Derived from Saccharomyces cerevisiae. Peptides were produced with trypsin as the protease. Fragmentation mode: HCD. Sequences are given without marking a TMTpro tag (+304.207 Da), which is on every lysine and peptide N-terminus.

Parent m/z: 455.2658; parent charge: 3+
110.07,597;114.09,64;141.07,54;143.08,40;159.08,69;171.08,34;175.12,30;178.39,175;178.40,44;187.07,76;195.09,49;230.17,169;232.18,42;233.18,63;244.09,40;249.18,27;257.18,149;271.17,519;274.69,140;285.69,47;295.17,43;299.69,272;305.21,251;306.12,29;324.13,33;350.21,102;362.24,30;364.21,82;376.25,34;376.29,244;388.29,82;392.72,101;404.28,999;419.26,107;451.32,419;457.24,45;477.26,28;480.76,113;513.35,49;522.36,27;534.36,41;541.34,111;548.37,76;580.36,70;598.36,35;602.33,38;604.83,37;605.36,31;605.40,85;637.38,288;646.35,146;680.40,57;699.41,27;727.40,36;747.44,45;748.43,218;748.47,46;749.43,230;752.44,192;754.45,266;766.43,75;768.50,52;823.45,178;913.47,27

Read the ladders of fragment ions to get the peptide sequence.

The precursor sits at m/z 455.2658 with charge 3+, so the neutral mass is 1362.776 Da.

y ions in order from the C-terminus, measured from water plus a proton (19.018):
y1 451.32: +432.30 = K(+304.21)
y2 580.36: +129.04 = E
y3 637.38: +57.02 = G
y4 766.43: +129.05 = E
y5 823.45: +57.02 = G
Delta (MH+ - last y): 540.33 = tentatively H + V, after taking off the terminal +304.21, order unknown

b ions in order from the N-terminus, measured from a proton (1.007):
b1 404.28: +403.27 = V with the terminal +304.21
b2 541.34: +137.06 = H
b3 598.36: +57.02 = G
b4 727.40: +129.04 = E
b(n) 913.47: +186.07 = tentatively W, or A + D, or E + G, order unknown
MH+ minus water minus the last b ion: 432.30 = K(+304.21)

For the matched peptide, VHGEGEK, the calculated mass is 1362.775 Da.

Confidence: 0.99
Fragment matches:
451.32	y1
580.36	y2
637.38	y3
766.43	y4
823.45	y5
480.76	y6^2
404.28	b1
541.34	b2
271.17	b2^2
598.36	b3
299.69	b3^2
727.40	b4
364.21	b4^2
392.72	b5^2
913.47	b6
457.24	b6^2
376.29	a1
513.35	a2
699.41	a4
159.08	internal-GE-CO
187.07	internal-GE
195.09	internal-HG
244.09	internal-GEG
306.12	internal-HGE-H2O
324.13	internal-HGE
110.07	H immonium
305.21	whole tag